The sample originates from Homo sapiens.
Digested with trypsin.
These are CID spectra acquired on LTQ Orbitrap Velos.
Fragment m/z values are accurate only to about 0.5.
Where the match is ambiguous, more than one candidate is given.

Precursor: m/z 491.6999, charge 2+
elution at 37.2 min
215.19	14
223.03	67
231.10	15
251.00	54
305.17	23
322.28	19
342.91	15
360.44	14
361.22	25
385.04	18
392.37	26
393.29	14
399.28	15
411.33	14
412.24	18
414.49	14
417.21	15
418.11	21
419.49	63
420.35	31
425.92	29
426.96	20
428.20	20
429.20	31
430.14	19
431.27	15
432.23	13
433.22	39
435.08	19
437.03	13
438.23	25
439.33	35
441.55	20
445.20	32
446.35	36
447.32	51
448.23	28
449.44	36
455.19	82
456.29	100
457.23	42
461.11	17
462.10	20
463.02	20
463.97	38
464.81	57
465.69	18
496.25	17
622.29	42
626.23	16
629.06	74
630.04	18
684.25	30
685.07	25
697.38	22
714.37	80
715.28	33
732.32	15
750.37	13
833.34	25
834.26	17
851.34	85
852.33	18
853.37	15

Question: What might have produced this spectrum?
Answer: SYAGY(ph)QTL
Match confidence: 95%
Not ruled out: -

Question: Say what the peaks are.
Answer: 361.22 (y3), 732.32 (y6), 251.00 (b2), 322.28 (b3), 622.29 (b5), 750.37 (b6), 851.34 (b7), 215.19 (y2-H2O), 833.34 (b7-H2O), 223.03 (a2), 852.33 (b7+i)

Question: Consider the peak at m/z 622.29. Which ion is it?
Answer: m/z: 622.29 | Ion: b5 | Description: the first 5 residues (SYAGY), charge 1+

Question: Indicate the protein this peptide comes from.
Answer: Isoform LAMP-2B of Lysosome-associated membrane glycoprotein 2 (LAMP2, P13473-2), residues 403 to 410.